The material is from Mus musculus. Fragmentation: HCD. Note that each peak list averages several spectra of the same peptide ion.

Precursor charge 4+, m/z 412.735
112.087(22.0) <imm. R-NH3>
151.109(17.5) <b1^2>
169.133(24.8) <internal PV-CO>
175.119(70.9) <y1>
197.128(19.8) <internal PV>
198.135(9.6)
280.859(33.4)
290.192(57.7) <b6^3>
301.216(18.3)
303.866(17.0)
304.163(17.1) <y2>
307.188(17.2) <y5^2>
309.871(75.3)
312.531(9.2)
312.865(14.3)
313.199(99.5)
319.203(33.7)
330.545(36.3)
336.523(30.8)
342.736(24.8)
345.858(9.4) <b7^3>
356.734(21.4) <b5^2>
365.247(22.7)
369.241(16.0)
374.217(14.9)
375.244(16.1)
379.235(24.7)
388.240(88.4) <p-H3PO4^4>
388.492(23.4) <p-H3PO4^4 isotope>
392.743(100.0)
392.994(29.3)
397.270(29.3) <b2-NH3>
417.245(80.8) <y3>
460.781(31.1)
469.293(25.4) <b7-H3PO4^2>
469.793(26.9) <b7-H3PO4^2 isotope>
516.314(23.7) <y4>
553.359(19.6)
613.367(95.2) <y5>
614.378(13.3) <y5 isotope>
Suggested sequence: [+144.1021]-RLLGQRS[+79.9663]PVLER [confident]
Molecular formula: C65[13C]3H123N23[15N]O21P
Matched intensity: 50%
Cleavages seen: 8 of 11
From protein: Synaptopodin (Synpo, Q8CC35)
Taxon: Mus musculus
Residues the ladder does not order: L2-Q5